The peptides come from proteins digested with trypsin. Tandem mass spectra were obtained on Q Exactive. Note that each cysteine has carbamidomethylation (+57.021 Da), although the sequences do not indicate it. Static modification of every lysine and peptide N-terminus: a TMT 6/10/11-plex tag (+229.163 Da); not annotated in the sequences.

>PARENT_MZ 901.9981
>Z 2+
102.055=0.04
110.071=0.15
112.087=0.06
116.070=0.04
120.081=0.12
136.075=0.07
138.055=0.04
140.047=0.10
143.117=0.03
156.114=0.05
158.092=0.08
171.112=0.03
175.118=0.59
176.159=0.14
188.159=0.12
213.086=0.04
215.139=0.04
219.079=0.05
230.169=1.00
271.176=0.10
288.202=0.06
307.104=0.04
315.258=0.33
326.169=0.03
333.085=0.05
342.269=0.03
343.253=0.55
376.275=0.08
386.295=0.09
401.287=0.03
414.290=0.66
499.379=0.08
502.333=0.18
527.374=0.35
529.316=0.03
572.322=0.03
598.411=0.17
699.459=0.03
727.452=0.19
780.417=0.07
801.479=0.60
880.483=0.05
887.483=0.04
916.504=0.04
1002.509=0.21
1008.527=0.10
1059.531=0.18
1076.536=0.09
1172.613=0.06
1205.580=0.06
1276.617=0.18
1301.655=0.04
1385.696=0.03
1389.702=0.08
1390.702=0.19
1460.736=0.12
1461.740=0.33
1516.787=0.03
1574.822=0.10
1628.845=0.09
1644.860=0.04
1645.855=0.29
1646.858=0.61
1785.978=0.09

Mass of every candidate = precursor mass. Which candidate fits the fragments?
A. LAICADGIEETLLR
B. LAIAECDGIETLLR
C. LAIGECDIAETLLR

The answer is B. Matched b and y fragment ions: 13 for A, 21 for B and 13 for C.

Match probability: 99%
Peak annotations: imm(E) 102.06; imm(R-NH3) 112.09; int GI-CO 143.12; y1-NH3 158.09; int GI 171.11; y1 175.12; int TL 215.14; whole tag 230.17; y2-NH3 271.18; y2 288.20; a1 315.26; int CDG 333.09; b1 343.25; a2 386.30; y3 401.29; b2 414.29; a3 499.38; y4 502.33; b3 527.37; b4 598.41; a5 699.46; b5 727.45; y7 801.48; b6 887.48; y8 916.50; b7 1002.51; b8 1059.53; y9 1076.54; b9 1172.61; y10 1205.58; y11 1276.62; b10 1301.66; y12 1389.70; y13 1460.74